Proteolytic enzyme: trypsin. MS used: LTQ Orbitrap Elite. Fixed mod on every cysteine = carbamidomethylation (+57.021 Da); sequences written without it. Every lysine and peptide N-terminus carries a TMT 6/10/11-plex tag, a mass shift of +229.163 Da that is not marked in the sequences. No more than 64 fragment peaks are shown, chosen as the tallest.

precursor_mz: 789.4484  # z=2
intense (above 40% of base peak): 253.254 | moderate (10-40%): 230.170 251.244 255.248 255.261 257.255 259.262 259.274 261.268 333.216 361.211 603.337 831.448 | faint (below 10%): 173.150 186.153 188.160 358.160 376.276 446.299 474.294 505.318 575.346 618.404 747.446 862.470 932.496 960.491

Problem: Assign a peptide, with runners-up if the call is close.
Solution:
* MLELDEIEK (confidence 99%)

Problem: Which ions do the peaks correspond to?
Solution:
230.17  whole tag
333.22  a1
358.16  internal-ELD
361.21  b1
376.28  y1
446.30  a2
474.29  b2
505.32  y2
575.35  a3
603.34  b3
618.40  y3
747.45  y4
831.45  b5
862.47  y5
932.50  a6
960.49  b6

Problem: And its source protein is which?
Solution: Proteasome subunit alpha type (MGAL_10B051070, A0A8B6HUT7), residues 221 to 229.

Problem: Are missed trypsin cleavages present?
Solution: It has none.